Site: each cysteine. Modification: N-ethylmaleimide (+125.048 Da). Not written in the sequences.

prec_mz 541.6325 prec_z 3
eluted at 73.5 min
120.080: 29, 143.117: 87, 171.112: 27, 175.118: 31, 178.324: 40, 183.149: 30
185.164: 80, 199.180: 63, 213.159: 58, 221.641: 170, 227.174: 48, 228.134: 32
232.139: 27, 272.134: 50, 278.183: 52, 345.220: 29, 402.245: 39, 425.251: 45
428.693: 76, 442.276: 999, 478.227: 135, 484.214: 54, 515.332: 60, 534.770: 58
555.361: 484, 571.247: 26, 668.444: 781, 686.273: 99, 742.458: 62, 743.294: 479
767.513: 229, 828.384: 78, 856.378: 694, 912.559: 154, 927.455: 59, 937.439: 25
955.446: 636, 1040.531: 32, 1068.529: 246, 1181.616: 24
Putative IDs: {"RDPDSN[Deamidated]GLVILPIGR": "very high"}
Molecular formula: C70H119N21O23 | Precursor error: -1.9 ppm | Matched intensity: 93% | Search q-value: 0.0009 | Measured neutral mass: 1621.876 Da | Order taken from the database: R1-D2, P3-D4
Labelled peaks: 442.276 (y4), 668.444 (y6), 856.378 (b8), 955.446 (b9), 555.361 (y5), 743.294 (b7), 1068.529 (b10), 767.513 (y7), 221.641 (y4++), 478.227 (b9++), 686.273 (b6), 143.117 (internal-GL-CO), 185.164 (internal-LV-CO), 828.384 (a8), 428.693 (b8++), 199.180 (internal-IL-CO), 927.455 (a9), 534.770 (b10++), 213.159 (internal-LV), 484.214 (b4), 278.183 (y5++), 272.134 (b2), 227.174 (internal-IL), 425.251 (y4-NH3), 1040.531 (a10), 175.118 (y1), 345.220 (y3), 171.112 (internal-GL), 232.139 (y2), 571.247 (b5), 937.439 (b9-H2O), 1181.616 (b11)

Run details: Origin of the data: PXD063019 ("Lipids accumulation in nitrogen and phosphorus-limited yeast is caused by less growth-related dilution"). The study covers Yarrowia lipolytica and Rhodotorula toruloides. Sample details: strain: IFO0880; material: cells; method: label-free data-dependent acquisition, Orbitrap Fusion Lumos. The proteins had been digested by trypsin. Fragmentation technique: HCD.